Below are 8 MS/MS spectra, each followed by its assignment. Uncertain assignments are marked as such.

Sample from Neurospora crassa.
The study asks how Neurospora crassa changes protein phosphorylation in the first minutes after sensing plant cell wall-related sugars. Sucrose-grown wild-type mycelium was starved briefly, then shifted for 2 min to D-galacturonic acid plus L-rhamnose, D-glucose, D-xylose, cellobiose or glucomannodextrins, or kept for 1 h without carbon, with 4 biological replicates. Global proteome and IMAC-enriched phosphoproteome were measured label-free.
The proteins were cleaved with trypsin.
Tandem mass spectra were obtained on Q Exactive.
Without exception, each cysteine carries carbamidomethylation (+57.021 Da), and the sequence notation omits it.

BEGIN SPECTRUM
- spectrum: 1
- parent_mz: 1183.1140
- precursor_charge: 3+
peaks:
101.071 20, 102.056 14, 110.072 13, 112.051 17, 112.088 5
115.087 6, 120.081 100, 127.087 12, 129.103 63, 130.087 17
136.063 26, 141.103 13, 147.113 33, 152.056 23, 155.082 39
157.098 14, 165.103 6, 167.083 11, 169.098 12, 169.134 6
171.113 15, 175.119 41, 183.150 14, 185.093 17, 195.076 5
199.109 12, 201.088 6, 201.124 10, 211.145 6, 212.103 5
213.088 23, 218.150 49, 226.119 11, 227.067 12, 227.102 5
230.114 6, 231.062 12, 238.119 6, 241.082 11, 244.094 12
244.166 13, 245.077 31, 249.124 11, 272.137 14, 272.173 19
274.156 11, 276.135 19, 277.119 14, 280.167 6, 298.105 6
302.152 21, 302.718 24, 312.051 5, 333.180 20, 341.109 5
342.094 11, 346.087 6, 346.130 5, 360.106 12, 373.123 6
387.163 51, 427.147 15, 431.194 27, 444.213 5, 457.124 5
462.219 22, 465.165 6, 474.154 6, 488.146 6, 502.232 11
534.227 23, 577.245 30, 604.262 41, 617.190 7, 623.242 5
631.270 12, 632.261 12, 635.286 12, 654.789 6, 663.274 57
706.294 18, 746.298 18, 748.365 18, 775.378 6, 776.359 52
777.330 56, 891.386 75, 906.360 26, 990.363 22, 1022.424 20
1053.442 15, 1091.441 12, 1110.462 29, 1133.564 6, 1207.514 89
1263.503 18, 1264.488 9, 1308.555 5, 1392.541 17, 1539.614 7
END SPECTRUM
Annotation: 147.11 = y1, 218.15 = y2, 333.18 = y3, 462.22 = y4, 577.25 = y5, 706.29 = y6, 777.33 = y7, 906.36 = y8, 1053.44 = y9, 1110.46 = y10, 1207.51 = y11, 604.26 = y11++, 1308.56 = y12, 654.79 = y12++, 272.14 = b2, 387.16 = b3, 534.23 = b4, 663.27 = b5, 776.36 = b6, 891.39 = b7, 1022.42 = b8, 129.10 = y1-H2O, 130.09 = y1-NH3, 201.12 = y2-NH3, 444.21 = y4-H2O, 1091.44 = b9-H3PO4, 1263.50 = b11-H3PO4, 632.26 = b11-H3PO4++, 1392.54 = b12-H3PO4, 1539.61 = b13-H3PO4, 748.37 = a6, 127.09 = internal PG-CO, 155.08 = internal PG, 171.11 = internal TP-CO, 199.11 = internal TP, 201.09 = internal EA, 227.07 = internal DE-H2O, 231.06 = internal DD, 244.09 = internal QD, 245.08 = internal DE, 249.12 = internal FE-CO, 276.14 = internal FQ, 277.12 = internal FE, 302.15 = internal PGF, 342.09 = internal DDE-H2O, 346.09 = internal DDD, 360.11 = internal DDE, 431.19 = internal PGFE, 502.23 = internal PGFEA, 631.27 = internal PGFEAE, 101.07 = immonium Q, 102.06 = immonium E, 112.09 = immonium R-NH3, 120.08 = immonium F
Peptide: RDDFELDMS[Phospho]GDEFQDDDETPGFEAEDEDAK (confident)
Molecular formula: C143H204N35O67PS | Species: Neurospora crassa | Order not shown by the fragments: R1-D2, S9-E18

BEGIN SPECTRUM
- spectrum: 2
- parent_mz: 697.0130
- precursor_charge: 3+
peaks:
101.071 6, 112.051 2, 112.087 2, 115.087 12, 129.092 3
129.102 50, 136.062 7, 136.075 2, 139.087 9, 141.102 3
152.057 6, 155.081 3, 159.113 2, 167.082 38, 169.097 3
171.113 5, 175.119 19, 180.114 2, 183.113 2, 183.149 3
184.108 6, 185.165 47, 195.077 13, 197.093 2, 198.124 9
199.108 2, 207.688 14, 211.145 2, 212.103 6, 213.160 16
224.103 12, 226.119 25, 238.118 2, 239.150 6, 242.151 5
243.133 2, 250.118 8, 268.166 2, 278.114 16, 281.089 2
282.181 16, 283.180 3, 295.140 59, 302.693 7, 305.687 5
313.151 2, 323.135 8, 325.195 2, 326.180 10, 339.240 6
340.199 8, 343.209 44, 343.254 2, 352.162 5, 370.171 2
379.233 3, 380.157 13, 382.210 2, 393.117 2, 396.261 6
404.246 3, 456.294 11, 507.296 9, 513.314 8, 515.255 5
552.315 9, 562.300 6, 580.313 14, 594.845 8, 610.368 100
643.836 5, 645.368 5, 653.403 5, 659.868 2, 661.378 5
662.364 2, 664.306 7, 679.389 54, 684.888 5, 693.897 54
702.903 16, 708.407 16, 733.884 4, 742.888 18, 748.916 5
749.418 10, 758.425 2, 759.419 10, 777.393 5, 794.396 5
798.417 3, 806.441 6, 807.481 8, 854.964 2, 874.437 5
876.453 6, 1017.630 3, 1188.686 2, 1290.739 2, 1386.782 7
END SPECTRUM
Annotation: 175.12 = y1, 343.21 = y3, 456.29 = y4, 513.31 = y5, 610.37 = y6, 305.69 = y6++, 643.84 = y13++, 742.89 = y15++, 213.16 = b2, 380.16 = b3, 326.18 = y3-NH3, 679.39 = y7-H3PO4, 340.20 = y7-H3PO4++, 807.48 = y8-H3PO4, 404.25 = y8-H3PO4++, 1017.63 = y10-H3PO4, 1188.69 = y13-H3PO4, 594.85 = y13-H3PO4++, 645.37 = y14-H3PO4++, 1386.78 = y15-H3PO4, 693.90 = y15-H3PO4++, 733.88 = y15-H2O++, 282.18 = b3-H3PO4, 379.23 = b4-H3PO4, 507.30 = b5-H3PO4, 876.45 = b10-H3PO4, 185.17 = a2, 352.16 = a3, 141.10 = internal PA-CO, 155.08 = internal GP, 169.10 = internal PA, 171.11 = internal GL, 183.15 = internal PL-CO, 198.12 = internal PQ-CO, 199.11 = internal PT, 211.15 = internal PL, 212.10 = internal GGP, 226.12 = internal PQ, 268.17 = internal GPL, 281.09 = internal IS[Phospho], 313.15 = internal PTGG, 339.24 = internal PLK, 370.17 = internal PTGGG, 393.12 = internal S[Phospho]PQ, 396.26 = internal GPLK, 101.07 = immonium Q, 112.09 = immonium R-NH3
Peptide: VIS[Phospho]PQPTGGGPLKS[Phospho]PGLPAR (confident)
Molecular formula: C86H147N25O31P2 | Species: Neurospora crassa | Order not shown by the fragments: V1-I2, P4-Q5, P6-T7, G8-S14, P18-A19

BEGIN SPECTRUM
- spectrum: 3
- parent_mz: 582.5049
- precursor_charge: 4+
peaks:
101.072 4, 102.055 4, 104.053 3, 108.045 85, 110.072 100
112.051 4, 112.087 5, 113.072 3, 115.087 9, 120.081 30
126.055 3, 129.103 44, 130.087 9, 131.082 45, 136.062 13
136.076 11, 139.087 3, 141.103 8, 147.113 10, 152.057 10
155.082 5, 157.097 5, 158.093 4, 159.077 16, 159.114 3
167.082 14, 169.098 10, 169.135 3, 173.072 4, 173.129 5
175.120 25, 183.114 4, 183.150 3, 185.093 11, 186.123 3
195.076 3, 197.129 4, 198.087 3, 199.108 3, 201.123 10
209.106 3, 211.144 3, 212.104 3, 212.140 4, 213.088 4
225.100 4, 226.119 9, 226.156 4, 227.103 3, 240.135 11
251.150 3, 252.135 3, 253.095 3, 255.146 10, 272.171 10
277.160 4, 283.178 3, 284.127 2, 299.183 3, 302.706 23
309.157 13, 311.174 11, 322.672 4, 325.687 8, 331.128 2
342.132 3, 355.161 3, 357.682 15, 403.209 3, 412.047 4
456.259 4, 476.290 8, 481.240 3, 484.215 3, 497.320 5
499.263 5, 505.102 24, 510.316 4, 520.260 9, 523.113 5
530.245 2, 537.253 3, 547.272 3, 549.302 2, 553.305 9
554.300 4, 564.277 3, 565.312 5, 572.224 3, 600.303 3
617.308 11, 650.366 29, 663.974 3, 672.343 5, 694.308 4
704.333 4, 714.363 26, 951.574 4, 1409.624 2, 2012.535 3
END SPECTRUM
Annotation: 175.12 = y1, 212.10 = y3++, 520.26 = y4, 617.31 = y5, 309.16 = y5++, 714.36 = y6, 357.68 = y6++, 704.33 = y12++, 159.08 = b2, 158.09 = y1-NH3, 456.26 = y4-CH4SO, 277.16 = y5-CH4SO++, 650.37 = y6-CH4SO, 325.69 = y6-CH4SO++, 572.22 = b6-H3PO4, 131.08 = a2, 101.07 = immonium Q, 104.05 = immonium M, 110.07 = immonium H, 112.09 = immonium R-NH3, 120.08 = immonium F
Peptide: SATT[Phospho]NDIHSGHQFHPPPM[Oxidation]TR (possible) or SAT[Phospho]TNDIHSGHQFHPPPM[Oxidation]TR (possible)
The fragments leave the site open.
Species: Neurospora crassa

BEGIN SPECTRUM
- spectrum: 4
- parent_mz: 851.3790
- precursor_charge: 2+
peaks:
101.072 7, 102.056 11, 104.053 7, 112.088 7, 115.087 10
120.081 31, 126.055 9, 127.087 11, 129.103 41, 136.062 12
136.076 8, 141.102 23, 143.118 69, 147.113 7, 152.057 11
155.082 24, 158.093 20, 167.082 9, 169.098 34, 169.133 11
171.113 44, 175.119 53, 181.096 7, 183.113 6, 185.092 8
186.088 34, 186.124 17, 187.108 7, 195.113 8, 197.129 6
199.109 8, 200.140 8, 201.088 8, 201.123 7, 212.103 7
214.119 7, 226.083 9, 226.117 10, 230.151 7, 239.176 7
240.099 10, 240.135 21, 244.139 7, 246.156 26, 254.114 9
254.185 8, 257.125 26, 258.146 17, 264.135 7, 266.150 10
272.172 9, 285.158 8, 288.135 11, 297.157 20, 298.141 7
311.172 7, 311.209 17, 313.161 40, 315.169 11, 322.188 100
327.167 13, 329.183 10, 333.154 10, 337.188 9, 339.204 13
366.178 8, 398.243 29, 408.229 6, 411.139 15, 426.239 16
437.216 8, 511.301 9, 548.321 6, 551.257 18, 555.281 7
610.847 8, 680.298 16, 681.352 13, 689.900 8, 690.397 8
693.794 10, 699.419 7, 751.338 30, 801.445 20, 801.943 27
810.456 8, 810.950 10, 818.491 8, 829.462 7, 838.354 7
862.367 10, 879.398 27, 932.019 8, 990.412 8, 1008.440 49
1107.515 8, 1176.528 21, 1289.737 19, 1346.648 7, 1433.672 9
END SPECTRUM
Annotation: 175.12 = y1, 322.19 = y2, 437.22 = y3, 551.26 = y4, 680.30 = y5, 751.34 = y6, 879.40 = y7, 1008.44 = y8, 1107.52 = y9, 171.11 = b2, 258.15 = b3, 315.17 = b4, 158.09 = y1-NH3, 862.37 = y7-NH3, 1176.53 = y10-H3PO4, 1346.65 = y12-H3PO4, 1433.67 = y13-H3PO4, 240.14 = b3-H2O, 297.16 = b4-H2O, 143.12 = a2, 230.15 = a3, 101.07 = immonium Q, 102.06 = immonium E, 112.09 = immonium R-NH3, 120.08 = immonium F
Peptide: AVSGIS[Phospho]VEQAENDFR (confident)
Molecular formula: C68H109N20O29P | Species: Neurospora crassa | Order not shown by the fragments: A1-V2, I5-S6

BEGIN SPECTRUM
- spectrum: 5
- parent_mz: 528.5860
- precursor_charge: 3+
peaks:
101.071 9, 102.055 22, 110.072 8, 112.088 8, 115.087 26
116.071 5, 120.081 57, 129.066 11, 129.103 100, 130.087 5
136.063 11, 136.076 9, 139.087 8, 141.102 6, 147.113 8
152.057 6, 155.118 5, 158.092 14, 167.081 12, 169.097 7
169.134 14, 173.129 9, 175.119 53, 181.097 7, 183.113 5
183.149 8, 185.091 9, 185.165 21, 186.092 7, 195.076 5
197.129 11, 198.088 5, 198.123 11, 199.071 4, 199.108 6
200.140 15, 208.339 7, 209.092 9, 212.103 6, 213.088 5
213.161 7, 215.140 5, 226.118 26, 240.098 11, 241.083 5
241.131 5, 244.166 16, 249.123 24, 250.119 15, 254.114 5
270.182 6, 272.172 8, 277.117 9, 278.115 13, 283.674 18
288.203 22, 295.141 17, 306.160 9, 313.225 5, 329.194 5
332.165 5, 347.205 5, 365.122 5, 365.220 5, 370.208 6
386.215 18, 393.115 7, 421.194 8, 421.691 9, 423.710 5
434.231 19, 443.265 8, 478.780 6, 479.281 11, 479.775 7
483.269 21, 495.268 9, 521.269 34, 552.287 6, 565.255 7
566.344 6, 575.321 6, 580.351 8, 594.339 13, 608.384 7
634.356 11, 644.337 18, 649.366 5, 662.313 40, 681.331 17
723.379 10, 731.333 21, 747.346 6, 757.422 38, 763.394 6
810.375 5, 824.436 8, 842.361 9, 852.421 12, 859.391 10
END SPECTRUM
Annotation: 175.12 = y1, 347.21 = y3, 434.23 = y4, 521.27 = y5, 634.36 = y6, 763.39 = y7, 329.19 = b3, 158.09 = y1-NH3, 241.13 = b2-NH3, 495.27 = b5-H3PO4, 594.34 = b6-H3PO4, 723.38 = b7-H3PO4, 852.42 = b8-H3PO4, 102.06 = immonium E, 112.09 = immonium R-NH3
Peptide: TRAPS[Phospho]VEELSSTAR (confident)
Molecular formula: C61H107N20O27P | Species: Neurospora crassa | Order not shown by the fragments: T1-A3, P4-E7, T12-A13

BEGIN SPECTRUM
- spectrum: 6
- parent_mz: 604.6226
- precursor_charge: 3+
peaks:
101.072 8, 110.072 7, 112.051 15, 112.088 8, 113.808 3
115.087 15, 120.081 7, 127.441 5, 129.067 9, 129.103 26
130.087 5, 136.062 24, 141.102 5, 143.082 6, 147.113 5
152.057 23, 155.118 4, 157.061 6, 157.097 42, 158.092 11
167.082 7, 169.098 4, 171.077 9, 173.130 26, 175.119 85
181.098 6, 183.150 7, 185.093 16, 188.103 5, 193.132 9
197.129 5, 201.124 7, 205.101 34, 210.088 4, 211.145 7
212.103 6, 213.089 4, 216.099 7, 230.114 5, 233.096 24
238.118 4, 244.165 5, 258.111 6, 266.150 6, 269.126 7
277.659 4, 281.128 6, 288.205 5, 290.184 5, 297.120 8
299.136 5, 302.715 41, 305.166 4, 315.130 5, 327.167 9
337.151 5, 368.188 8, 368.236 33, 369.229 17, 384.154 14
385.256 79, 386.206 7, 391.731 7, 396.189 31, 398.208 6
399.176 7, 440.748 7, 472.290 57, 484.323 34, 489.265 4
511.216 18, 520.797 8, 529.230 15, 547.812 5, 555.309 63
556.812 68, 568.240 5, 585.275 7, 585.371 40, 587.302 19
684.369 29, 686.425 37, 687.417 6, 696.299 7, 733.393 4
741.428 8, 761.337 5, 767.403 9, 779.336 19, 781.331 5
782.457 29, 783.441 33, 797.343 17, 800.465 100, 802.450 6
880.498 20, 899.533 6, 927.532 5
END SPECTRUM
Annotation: 175.12 = y1, 288.21 = y2, 385.26 = y3, 193.13 = y3++, 484.32 = y4, 585.37 = y5, 686.43 = y6, 800.47 = y7, 899.53 = y8, 158.09 = y1-NH3, 368.24 = y3-NH3, 782.46 = y7-H2O, 783.44 = y7-NH3, 391.73 = y7-H2O++, 157.06 = b2-H3PO4, 258.11 = b3-H3PO4, 315.13 = b4-H3PO4, 529.23 = b6-H3PO4, 386.21 = internal GQTV, 101.07 = immonium Q, 112.09 = immonium R-NH3
Peptide: SS[Phospho]TGVDGQTVNTTVPIR (possible) or S[Phospho]STGVDGQTVNTTVPIR (unlikely) or SST[Phospho]GVDGQTVNTTVPIR (unlikely) or SSTGVDGQT[Phospho]VNTTVPIR (unlikely)
The fragments leave the site open.
Species: Neurospora crassa

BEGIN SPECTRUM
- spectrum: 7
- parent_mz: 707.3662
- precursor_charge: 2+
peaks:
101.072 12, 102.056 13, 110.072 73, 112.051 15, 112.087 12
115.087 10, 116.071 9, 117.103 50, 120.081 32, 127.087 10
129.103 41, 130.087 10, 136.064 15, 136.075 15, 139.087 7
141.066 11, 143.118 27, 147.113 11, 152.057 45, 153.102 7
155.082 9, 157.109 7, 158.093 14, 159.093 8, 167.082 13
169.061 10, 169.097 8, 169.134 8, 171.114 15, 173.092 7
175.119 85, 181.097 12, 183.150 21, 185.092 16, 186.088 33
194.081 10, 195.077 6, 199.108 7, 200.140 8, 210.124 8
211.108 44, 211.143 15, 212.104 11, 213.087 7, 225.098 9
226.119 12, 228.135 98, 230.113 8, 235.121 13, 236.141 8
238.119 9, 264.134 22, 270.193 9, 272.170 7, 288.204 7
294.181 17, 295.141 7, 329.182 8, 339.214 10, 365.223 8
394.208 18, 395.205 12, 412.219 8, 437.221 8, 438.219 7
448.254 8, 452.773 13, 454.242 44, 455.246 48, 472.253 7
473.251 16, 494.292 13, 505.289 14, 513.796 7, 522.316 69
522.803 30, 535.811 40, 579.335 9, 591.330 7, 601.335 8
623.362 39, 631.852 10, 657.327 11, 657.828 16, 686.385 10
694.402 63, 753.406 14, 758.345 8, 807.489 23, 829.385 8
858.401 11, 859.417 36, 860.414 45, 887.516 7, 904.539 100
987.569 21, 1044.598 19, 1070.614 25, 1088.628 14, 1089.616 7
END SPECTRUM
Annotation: 175.12 = y1, 288.20 = y2, 522.32 = y4, 623.36 = y5, 694.40 = y6, 807.49 = y7, 904.54 = y8, 452.77 = y8++, 657.83 = y11++, 228.14 = b2, 329.18 = b3, 157.11 = y1-H2O, 158.09 = y1-NH3, 270.19 = y2-H2O, 505.29 = y4-NH3, 887.52 = y8-NH3, 987.57 = y9-H3PO4, 494.29 = y9-H3PO4++, 1088.63 = y10-H3PO4, 210.12 = b2-H2O, 211.11 = b2-NH3, 412.22 = b4-H3PO4, 200.14 = a2, 101.07 = immonium Q, 110.07 = immonium H, 112.09 = immonium R-NH3
Peptide: VQTT[Phospho]PLATPHLR (confident)
Molecular formula: C59H101N18O20P | Species: Neurospora crassa | Order not shown by the fragments: P9-H10

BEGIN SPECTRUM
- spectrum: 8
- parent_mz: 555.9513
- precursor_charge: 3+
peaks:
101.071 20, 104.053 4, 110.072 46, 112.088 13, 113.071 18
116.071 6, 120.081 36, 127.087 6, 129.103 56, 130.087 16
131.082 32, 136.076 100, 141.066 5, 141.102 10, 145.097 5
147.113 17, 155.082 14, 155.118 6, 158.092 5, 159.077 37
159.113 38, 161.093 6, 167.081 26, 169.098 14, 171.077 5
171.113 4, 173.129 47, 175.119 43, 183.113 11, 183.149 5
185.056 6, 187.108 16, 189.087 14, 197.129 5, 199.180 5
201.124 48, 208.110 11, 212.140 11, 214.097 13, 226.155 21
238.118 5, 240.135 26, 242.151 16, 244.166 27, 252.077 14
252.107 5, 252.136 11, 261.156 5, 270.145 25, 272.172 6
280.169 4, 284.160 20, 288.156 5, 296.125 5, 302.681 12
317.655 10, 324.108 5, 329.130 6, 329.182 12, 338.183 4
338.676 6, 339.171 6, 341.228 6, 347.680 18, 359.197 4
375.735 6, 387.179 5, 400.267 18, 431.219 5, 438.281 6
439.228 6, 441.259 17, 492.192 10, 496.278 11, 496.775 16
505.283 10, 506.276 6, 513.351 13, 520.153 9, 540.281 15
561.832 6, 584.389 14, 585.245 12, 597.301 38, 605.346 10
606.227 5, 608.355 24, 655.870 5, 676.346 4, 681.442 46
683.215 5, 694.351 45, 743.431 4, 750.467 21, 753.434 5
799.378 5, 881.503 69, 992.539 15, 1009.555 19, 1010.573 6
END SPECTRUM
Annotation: 147.11 = y1, 244.17 = y2, 400.27 = y3, 513.35 = y4, 584.39 = y5, 681.44 = y6, 341.23 = y6++, 159.08 = b2, 359.20 = b4, 129.10 = y1-H2O, 130.09 = y1-NH3, 226.16 = y2-H2O, 750.47 = y7-H3PO4, 375.74 = y7-H3PO4++, 881.50 = y8-H3PO4, 441.26 = y8-H3PO4++, 1009.56 = y9-H3PO4, 505.28 = y9-H3PO4++, 561.83 = y10-H3PO4++, 605.35 = y11-H3PO4++, 655.87 = y12-H3PO4++, 141.07 = b2-H2O, 240.14 = b3-H2O, 131.08 = a2, 270.15 = internal SVT-H2O, 288.16 = internal SVT, 329.18 = internal SIQ, 438.28 = internal PALR, 101.07 = immonium Q, 104.05 = immonium M, 112.09 = immonium R-NH3
Peptide: ASVTSIQMS[Phospho]PALRPK (confident)
Molecular formula: C68H121N20O24PS | Species: Neurospora crassa | Order not shown by the fragments: A1-S2, V3-T4, S5-S9